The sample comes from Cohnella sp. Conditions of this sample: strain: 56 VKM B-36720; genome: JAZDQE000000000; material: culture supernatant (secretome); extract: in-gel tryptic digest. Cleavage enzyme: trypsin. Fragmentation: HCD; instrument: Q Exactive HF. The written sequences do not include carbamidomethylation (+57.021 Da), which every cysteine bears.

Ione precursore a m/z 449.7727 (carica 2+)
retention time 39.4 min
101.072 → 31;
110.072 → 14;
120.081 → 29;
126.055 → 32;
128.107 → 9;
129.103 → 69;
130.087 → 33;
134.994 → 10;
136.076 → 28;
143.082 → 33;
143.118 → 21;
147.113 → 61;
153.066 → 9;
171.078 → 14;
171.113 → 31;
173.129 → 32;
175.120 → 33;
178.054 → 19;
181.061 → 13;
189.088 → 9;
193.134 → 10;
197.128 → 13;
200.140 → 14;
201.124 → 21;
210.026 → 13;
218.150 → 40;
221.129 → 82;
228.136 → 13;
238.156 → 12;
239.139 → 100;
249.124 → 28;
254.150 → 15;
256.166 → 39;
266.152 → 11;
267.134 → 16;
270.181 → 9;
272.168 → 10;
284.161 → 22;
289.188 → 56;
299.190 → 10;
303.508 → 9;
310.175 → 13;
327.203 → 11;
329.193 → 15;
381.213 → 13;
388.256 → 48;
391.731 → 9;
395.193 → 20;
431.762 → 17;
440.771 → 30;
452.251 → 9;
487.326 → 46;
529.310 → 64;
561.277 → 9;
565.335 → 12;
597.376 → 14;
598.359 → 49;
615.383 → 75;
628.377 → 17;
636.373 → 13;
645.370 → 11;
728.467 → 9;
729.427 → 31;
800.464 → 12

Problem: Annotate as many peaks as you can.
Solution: {"147.113": "y1", "218.150": "y2", "289.188": "y3", "388.256": "y4", "487.326": "y5", "615.383": "y6", "728.467": "y7", "171.078": "b1", "284.161": "b2", "129.103": "y1-H2O", "130.087": "y1-NH3", "200.140": "y2-H2O", "201.124": "y2-NH3", "598.359": "y6-NH3", "266.152": "b2-H2O", "267.134": "b2-NH3", "395.193": "b3-NH3", "143.082": "a1", "256.166": "a2", "440.771": "parent-H2O²⁺", "270.181": "int VVA", "327.203": "int QVV", "101.072": "imm. Q"}

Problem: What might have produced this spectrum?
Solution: [Acetyl]-QIQVVAAK
Conf.: fairly confident, 85%

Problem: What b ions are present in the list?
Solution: b1 and b2.

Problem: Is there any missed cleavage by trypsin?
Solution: Missed sites: 0.

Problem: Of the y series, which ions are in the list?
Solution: y1, y2, y3, y4, y5, y6 and y7.